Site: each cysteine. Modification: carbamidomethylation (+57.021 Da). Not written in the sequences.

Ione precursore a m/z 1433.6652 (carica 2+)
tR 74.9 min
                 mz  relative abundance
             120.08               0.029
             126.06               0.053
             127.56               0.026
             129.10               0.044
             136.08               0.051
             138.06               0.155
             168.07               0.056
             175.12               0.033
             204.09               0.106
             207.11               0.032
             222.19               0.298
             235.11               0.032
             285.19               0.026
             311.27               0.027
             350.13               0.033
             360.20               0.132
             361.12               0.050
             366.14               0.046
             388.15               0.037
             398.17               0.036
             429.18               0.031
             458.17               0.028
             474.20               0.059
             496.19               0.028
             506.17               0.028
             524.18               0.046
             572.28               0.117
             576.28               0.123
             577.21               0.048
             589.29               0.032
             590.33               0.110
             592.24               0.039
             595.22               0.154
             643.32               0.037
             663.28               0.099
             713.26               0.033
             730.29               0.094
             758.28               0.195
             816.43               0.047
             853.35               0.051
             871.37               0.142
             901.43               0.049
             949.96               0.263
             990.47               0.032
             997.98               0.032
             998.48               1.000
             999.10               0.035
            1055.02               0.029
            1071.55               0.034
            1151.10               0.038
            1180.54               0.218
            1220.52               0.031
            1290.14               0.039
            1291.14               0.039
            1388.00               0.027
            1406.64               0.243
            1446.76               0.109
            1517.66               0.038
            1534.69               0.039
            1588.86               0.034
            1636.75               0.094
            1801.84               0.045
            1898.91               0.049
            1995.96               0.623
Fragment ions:
| m/z | ion |
|---|---|
| 175.12 | y1 +R |
| 360.20 | y3 +QG |
| 572.28 | y5 +PN(+0.98) |
| 643.32 | y6 +A |
| 1180.54 | y11 |
| 1406.64 | y13 +PE |
| 1534.69 | y14 +Q |
| 1801.84 | y17 +PGL |
| 901.43 | y17 2+ |
| 1898.91 | y18 +P |
| 949.96 | y18 2+ |
| 1995.96 | y19 +P |
| 998.48 | y19 2+ |
| 1055.02 | y20 2+ +I |
| 361.12 | b4 |
| 524.18 | b5 +Y |
| 595.22 | b6 +A |
| 758.28 | b7 +Y |
| 871.37 | b8 +I |
| 1517.66 | y14-NH3 |
| 506.17 | b5-H2O |
| 577.21 | b6-H2O |
| 853.35 | b8-H2O |
| 496.19 | a5 |
| 730.29 | a7 |
| 207.11 | YA-CO internal |
| 235.11 | YA internal |
| 350.13 | DYA internal |
| 398.17 | YAY internal |
| 590.33 | PPPGLQ internal |
| 136.08 | imm Y |
Sequence: GGMDYAYIPPPGLQPEPGYGYAPN(+0.98)QGR
Reliability: highly likely, 95%
PTMs: deamidation on N24
Elemental formula: C130H184N32O40S
Calculated mass: 2865.3068 Da
Precursor error: +3.1 ppm
Bonds covered: 14 of 26
Organism: Homo sapiens
Observed mass: 2865.316 Da

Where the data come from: The sample under study is from Homo sapiens. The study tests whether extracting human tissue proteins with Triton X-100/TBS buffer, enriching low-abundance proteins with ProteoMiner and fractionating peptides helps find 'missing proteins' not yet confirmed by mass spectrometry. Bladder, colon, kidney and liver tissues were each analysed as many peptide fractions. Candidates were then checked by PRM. Sample conditions: material: kidney tissue; method: LC-MS/MS, Q Exactive HF. The protein sample was treated with trypsin for digestion. The peptide ions were fragmented by HCD.